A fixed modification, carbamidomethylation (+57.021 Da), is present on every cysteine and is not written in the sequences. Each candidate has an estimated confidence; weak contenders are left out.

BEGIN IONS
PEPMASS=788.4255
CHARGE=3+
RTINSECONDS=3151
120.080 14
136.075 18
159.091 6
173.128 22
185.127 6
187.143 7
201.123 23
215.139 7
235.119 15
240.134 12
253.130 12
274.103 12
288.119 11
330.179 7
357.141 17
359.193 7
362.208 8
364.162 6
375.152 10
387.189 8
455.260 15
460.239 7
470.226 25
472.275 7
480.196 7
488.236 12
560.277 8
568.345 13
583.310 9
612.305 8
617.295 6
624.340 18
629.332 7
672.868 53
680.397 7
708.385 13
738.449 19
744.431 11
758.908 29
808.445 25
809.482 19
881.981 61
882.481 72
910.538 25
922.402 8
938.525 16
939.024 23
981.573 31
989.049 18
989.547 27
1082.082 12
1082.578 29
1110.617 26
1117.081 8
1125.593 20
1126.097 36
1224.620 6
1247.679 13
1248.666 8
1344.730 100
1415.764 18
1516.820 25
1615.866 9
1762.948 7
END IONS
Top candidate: ISGETIFVTAPHEATAGIIGVNR[+10.0083], 99%
Modifications: a heavy SILAC label on R23
Bonds covered: 18 of 22
Protein: Clathrin heavy chain 1 (CLTC, Q00610)
Taxon: Homo sapiens
Residues whose order the peaks leave open: G3-E4, G17-I18, G20-N22
Peak assignments:
mz,ion
185.13,y1
455.26,y4
568.35,y5
738.45,y7
809.48,y8
910.54,y9
981.57,y10
1110.62,y11
1247.68,y12
624.34,y12++
1344.73,y13
672.87,y13++
1415.76,y14
708.39,y14++
1516.82,y15
758.91,y15++
1615.87,y16
808.45,y16++
1762.95,y17
881.98,y17++
938.53,y18++
989.05,y19++
1082.08,y21++
1125.59,y22++
201.12,b2
387.19,b4
488.24,b5
1117.08,y22-NH3++
240.13,b3-H2O
470.23,b5-H2O
583.31,b6-H2O
173.13,a2
359.19,a4
460.24,a5
187.14,int TI-CO
215.14,int TI
235.12,int PH
274.10,int SGE
288.12,int GET
362.21,int TIF
364.16,int PHE
375.15,int SGET
120.08,imm. F
882.48,y17++ isotope
939.02,y18++ isotope
989.55,y19++ isotope
1082.58,y21++ isotope
1126.10,y22++ isotope

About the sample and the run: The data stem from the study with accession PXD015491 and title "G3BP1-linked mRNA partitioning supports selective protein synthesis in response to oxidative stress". Sample organism: Homo sapiens. The study asks how the stress granule nucleator G3BP1 partitions mRNAs and proteins under arsenite-induced oxidative stress in prostate cancer PC-3 cells. For proteomics, APEX proximity labelling compared heavy SILAC cells expressing APEX-G3BP1 with light SILAC cells expressing empty APEX vector, with or without arsenite. Biotinylated proteins were pulled down with streptavidin and the light and heavy samples were mixed per run. The digesting enzyme was trypsin. Fragmentation by HCD; spectra measured on Orbitrap Fusion Lumos.